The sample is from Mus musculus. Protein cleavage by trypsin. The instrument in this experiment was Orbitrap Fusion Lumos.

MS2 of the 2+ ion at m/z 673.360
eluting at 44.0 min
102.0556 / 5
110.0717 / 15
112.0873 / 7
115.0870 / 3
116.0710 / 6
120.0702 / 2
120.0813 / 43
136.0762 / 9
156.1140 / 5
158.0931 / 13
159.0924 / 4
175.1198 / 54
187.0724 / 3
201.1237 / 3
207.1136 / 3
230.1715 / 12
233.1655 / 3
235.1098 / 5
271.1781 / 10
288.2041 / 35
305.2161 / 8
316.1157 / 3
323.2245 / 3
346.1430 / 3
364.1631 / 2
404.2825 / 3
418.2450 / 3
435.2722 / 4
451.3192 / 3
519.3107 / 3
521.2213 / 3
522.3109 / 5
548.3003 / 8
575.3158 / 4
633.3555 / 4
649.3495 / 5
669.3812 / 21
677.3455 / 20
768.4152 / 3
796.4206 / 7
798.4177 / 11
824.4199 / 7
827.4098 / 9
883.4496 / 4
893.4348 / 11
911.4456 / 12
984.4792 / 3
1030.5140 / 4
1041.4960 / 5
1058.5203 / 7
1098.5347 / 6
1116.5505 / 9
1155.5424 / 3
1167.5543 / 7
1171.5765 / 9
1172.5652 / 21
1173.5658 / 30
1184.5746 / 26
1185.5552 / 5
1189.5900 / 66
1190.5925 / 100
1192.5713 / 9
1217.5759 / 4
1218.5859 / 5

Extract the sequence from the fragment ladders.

The uncharged mass of the precursor at m/z 673.360 (2+) is 1344.705 Da.

y ladder, read from the C-terminal end, beginning with water plus a proton (19.018):
y1 175.1198: +156.1020 = R
y2 288.2041: +113.0843 = L/I
y3 435.2722: +147.0681 = F
y4 522.3109: +87.0387 = S
y5 669.3812: +147.0703 = F
y6 798.4177: +129.0365 = E
y(n) 984.4792: +186.0615 = a gap that could be W, or A + D, or E + G
From the last y ion up to MH+: 361.23 = G with the terminal +304.21

b series, N-terminal residue first, counted from a proton (1.007):
b(n) 548.3003: +547.2930 = a gap that could be D + Q, or E + N, or G + W, after taking off the terminal +304.21
b(n) 677.3455: +129.0452 = E
b(n) 824.4199: +147.0744 = F
b(n) 911.4456: +87.0257 = S
b(n) 1058.5203: +147.0747 = F
End of the b ladder to MH+ - H2O: 269.18 = a gap that could be L/I + R

The steps fix [+304.2071]-G<gap 186.0615>EFSFLR, where a mass stands for residues that they leave open. L = Leu or Ile.

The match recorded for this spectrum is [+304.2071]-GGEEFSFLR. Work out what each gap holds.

Gap 186.0615 -> GE (186.064)
Peptide mass: 1344.700 Da (calculated).

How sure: 0.99
Peak identities: y1 at 175.12, y2 at 288.20, y3 at 435.27, y4 at 522.31, y5 at 669.38, y6 at 798.42, y8 at 984.48, b3 at 548.30, b4 at 677.35, b5 at 824.42, b6 at 911.45, b7 at 1058.52, b8 at 1171.58, y1-17 at 158.09, y2-17 at 271.18, y3-17 at 418.25, b6-18 at 893.43, a4 at 649.35, a5 at 796.42, a6 at 883.45, a7 at 1030.51, int. GEE at 316.12, imm E at 102.06, imm R-17 at 112.09, imm F at 120.08, whole tag at 305.22